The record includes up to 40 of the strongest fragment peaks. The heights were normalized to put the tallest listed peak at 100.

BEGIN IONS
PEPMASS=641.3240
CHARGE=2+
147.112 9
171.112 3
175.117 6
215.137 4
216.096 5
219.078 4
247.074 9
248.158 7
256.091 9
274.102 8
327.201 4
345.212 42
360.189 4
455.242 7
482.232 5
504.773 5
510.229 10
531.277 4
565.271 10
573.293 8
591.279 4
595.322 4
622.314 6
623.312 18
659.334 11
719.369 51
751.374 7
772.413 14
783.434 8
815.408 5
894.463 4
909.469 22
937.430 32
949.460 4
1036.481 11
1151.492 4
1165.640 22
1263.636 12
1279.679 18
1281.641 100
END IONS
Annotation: 147.112 -> y1 +K | 248.158 -> y2 +T | 345.212 -> y3 +P | 531.277 -> y5 +AD | 659.334 -> y6 +Q | 772.413 -> y7 +L | 909.469 -> y8 +H | 455.242 -> y8^2 | 504.773 -> y9^2 +V | 274.102 -> b3 +GSE | 510.229 -> b5 +VH | 623.312 -> b6 +L | 751.374 -> b7 +Q | 937.430 -> b9 +AD | 327.201 -> y3-H2O | 256.091 -> b3-H2O | 482.232 -> a5 | 1281.641 -> p
ID: GSEVHLQADPTK 0.99
Theoretical neutral mass: 1280.6361 Da
Matched intensity: 60%
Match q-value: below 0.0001
Neutral mass: 1280.633 Da

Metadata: The sample originates from Homo sapiens. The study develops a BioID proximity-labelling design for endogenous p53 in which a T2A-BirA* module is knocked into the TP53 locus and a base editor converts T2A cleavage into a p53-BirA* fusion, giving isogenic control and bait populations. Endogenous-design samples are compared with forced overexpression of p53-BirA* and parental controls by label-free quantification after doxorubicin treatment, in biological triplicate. Sample details: strain: HCT116; material: cells; treatment: doxorubicin and biotin; dose: doxorubicin 1 µM; biotin 50 µM; time: 24 h; medium: McCoy's 5A with dialyzed FBS; extract: streptavidin enrichment of biotinylated proteins. Proteins were cut into peptides with trypsin. Run on Q Exactive. Peaks come from MaxQuant's processed lists, in which most multiply charged fragments are given as 1+.